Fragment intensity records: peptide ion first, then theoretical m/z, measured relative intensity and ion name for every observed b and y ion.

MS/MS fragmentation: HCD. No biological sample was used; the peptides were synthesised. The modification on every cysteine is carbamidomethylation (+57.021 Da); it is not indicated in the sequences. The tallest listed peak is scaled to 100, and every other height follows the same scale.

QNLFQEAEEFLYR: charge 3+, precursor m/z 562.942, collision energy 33
598.335;100 <y4> / 856.420;81 <y6> / 727.377;79 <y5> / 338.182;68 <y2> / 451.266;51 <y3> / 175.119;40 <y1> / 356.193;34 <b3> / 503.261;30 <b4> / 243.109;27 <b2> / 927.457;25 <y7>
760.362;17 <b6> / 631.320;15 <b5> / 831.400;8 <b7> / 1056.500;7 <y8> / 960.442;6 <b8>

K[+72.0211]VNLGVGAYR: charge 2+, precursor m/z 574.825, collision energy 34
849.458;100 <y8> / 622.331;45 <y6> / 735.415;20 <y7> / 414.235;18 <b3> / 948.526;16 <y9> / 466.241;15 <y4> / 300.192;14 <b2> / 175.119;10 <y1> / 565.309;6 <y5> / 527.319;3 <b4>
338.182;3 <y2> / 409.219;1 <y3> / 584.340;1 <b5>

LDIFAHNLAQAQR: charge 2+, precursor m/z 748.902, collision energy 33
800.437;100 <y7> / 937.496;96 <y8> / 1008.533;71 <y9> / 469.252;53 <y8(2+)> / 1155.602;37 <y10> / 573.310;34 <y5> / 686.394;34 <y6> / 342.202;30 <b3> / 175.119;29 <y1> / 229.118;28 <b2>
578.305;20 <y10(2+)> / 634.847;19 <y11(2+)> / 489.271;14 <b4> / 374.215;14 <y3> / 502.273;13 <y4> / 504.770;13 <y9(2+)> / 811.410;13 <b7> / 697.367;12 <b6> / 692.360;11 <y12(2+)> / 924.494;7 <b8>
995.531;7 <b9> / 1268.686;5 <y11> / 303.178;5 <y2> / 1194.627;4 <b11> / 560.308;4 <b5> / 1123.589;3 <b10>

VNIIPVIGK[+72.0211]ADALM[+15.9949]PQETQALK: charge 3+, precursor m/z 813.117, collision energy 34
214.119;100 <b2> / 914.494;58 <y8> / 327.203;54 <b3> / 147.113;22 <y1> / 457.751;14 <y8(2+)> / 260.197;13 <y2> / 1061.530;12 <y9> / 440.287;10 <b4> / 689.383;10 <y6> / 1360.678;9 <y12>

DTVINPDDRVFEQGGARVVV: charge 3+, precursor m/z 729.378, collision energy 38
716.389;100 <y13(2+)> / 822.429;83 <y15(2+)> / 879.450;68 <y16(2+)> / 217.082;54 <b2> / 935.992;48 <y17(2+)> / 658.875;47 <y12(2+)> / 316.150;27 <b3> / 785.463;25 <y8> / 657.404;23 <y7> / 1061.574;21 <y10>
773.902;17 <y14(2+)> / 118.086;12 <y1> / 914.505;11 <y9> / 217.155;9 <y2> / 985.526;9 <y18(2+)> / 1160.642;7 <y11> / 429.234;6 <b4> / 600.383;4 <y6>

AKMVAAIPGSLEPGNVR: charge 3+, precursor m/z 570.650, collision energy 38
542.305;100 <y5> / 671.347;17 <y6> / 685.407;15 <b7> / 271.656;14 <y5(2+)> / 928.485;14 <y9> / 445.252;13 <y4> / 572.323;13 <b6> / 1025.537;11 <y10> / 175.119;8 <y1> / 871.463;7 <y8>
784.431;6 <y7> / 501.285;5 <b5> / 200.139;4 <b2> / 926.513;4 <b10> / 274.187;3 <y2> / 331.180;3 <b3> / 430.248;3 <b4> / 388.230;2 <y3> / 513.272;2 <y10(2+)>

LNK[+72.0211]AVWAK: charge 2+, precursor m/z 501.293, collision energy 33
404.229;100 <y3> / 574.335;91 <y5> / 774.451;78 <y6> / 888.494;74 <y7> / 218.150;55 <y2> / 503.298;49 <y4> / 147.113;32 <y1> / 428.250;30 <b3> / 784.435;26 <b6> / 228.134;25 <b2>
387.729;11 <y6(2+)> / 499.287;10 <b4> / 444.751;7 <y7(2+)> / 598.356;3 <b5> / 392.721;3 <b6(2+)>

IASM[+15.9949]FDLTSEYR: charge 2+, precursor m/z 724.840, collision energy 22
632.779;100 <y10(2+)> / 1030.484;40 <y8> / 655.305;34 <y5> / 883.416;31 <y7> / 554.257;24 <y4> / 668.298;22 <y11(2+)> / 185.128;21 <b2> / 1264.551;19 <y10> / 768.389;18 <y6> / 338.182;16 <y2>
419.196;13 <b4> / 589.263;12 <y9(2+)> / 681.291;12 <b6> / 566.264;9 <b5> / 272.160;8 <b3> / 1177.519;8 <y9> / 175.119;7 <y1> / 467.225;7 <y3> / 794.375;7 <b7> / 1335.589;5 <y11>
895.423;4 <b8> / 1111.498;3 <b10> / 1274.561;2 <b11>

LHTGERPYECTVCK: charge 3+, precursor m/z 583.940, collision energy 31
750.334;100 <y12(2+)> / 251.150;54 <b2> / 307.143;26 <y2> / 699.811;24 <y11(2+)> / 147.113;10 <y1> / 818.864;6 <y13(2+)> / 352.198;4 <b3> / 672.804;4 <b11(2+)> / 1056.449;4 <y8> / 406.212;3 <y3>
606.779;3 <y9(2+)> / 722.338;3 <b12(2+)> / 542.265;2 <b9(2+)> / 622.280;2 <b10(2+)> / 667.290;2 <y5> / 136.075;1 <immonium Y> / 507.260;1 <y4> / 802.353;1 <b13(2+)>

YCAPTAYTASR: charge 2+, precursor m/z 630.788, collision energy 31
866.437;100 <y8> / 937.474;61 <y9> / 324.101;31 <b2> / 433.722;15 <y8(2+)> / 769.384;11 <y7> / 668.336;10 <y6> / 597.299;9 <y5> / 395.138;8 <b3> / 434.236;8 <y4> / 1097.504;5 <y10>
469.241;4 <y9(2+)> / 175.119;2 <y1> / 333.188;2 <y3>

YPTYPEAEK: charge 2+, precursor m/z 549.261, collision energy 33
573.288;100 <y5> / 837.399;75 <y7> / 467.729;71 <y8(2+)> / 736.351;52 <y6> / 934.452;28 <y8> / 147.113;21 <y1> / 347.193;17 <y3> / 261.123;16 <b2> / 276.155;15 <y2> / 362.171;11 <b3>
476.235;4 <y4> / 287.148;3 <y5(2+)> / 525.234;1 <b4> / 368.679;1 <y6(2+)> / 822.367;1 <b7> / 751.330;1 <b6>

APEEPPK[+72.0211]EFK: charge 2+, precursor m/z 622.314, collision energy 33
817.445;100 <y6> / 586.795;25 <y9(2+)> / 1075.531;18 <y8> / 169.097;18 <b2> / 946.488;16 <y7> / 720.393;13 <y5> / 298.140;13 <b3> / 147.113;12 <y1> / 427.182;11 <b4> / 409.226;11 <y6(2+)>
294.181;6 <y2> / 423.224;4 <y3> / 623.340;3 <y4> / 1172.583;2 <y9> / 821.404;2 <b7> / 950.447;1 <b8> / 360.700;1 <y5(2+)>

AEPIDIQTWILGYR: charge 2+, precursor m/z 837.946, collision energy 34
1264.668;100 <y10> / 1036.557;74 <y8> / 908.499;53 <y7> / 1149.641;38 <y9> / 807.451;26 <y6> / 175.119;25 <y1> / 395.204;22 <y3> / 1474.805;22 <y12> / 1377.753;20 <y11> / 508.288;18 <y4>
621.372;15 <y5> / 201.087;11 <b2> / 298.140;8 <b3> / 737.906;8 <y12(2+)> / 338.182;4 <y2> / 411.224;3 <b4>